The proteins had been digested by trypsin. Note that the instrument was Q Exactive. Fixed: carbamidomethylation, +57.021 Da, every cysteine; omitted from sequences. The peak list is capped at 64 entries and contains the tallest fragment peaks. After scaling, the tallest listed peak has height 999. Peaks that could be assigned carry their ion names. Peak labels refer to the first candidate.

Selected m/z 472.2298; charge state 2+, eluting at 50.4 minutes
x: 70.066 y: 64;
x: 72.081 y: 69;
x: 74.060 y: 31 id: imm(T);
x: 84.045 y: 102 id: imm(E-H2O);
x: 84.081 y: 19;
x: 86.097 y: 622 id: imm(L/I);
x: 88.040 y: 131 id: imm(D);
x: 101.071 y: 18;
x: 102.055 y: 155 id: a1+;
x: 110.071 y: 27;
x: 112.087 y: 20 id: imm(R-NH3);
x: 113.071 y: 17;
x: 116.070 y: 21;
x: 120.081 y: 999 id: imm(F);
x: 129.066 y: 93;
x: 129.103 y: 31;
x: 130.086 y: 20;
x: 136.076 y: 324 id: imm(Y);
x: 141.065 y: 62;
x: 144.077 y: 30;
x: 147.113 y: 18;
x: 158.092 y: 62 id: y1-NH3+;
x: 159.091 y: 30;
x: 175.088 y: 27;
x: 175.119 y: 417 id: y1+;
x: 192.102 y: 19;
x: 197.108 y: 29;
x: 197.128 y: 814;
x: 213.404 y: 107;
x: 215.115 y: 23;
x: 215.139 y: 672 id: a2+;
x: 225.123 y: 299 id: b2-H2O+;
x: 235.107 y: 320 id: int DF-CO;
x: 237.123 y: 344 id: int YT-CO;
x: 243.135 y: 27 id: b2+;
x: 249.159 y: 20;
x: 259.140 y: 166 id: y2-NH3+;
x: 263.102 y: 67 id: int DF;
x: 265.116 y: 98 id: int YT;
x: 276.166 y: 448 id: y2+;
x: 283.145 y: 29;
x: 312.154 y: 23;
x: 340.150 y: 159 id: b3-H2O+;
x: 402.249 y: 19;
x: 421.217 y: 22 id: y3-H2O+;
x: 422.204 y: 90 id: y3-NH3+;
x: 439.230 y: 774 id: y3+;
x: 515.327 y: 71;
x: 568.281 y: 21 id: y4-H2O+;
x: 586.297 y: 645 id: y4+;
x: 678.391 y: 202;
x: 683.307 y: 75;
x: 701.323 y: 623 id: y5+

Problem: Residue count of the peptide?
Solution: A total of 7 residues.

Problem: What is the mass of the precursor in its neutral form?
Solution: The calculation (m/z − 1.00728) × 2 returns 942.445 Da.

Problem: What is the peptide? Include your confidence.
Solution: ELDFYTR
Assignment confidence: 95%
Alternative assignments: n/a

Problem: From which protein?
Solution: 40S ribosomal protein S8 (DPMN_156012, A0A9D4FUT1), residues 157 to 163; it is shared, with other genes numbering 1.

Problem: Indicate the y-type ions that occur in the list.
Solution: y1, y2, y3, y4 and y5.

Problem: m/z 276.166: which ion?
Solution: m/z 276.166 = y2+; the last 2 residues (TR), charge 1+.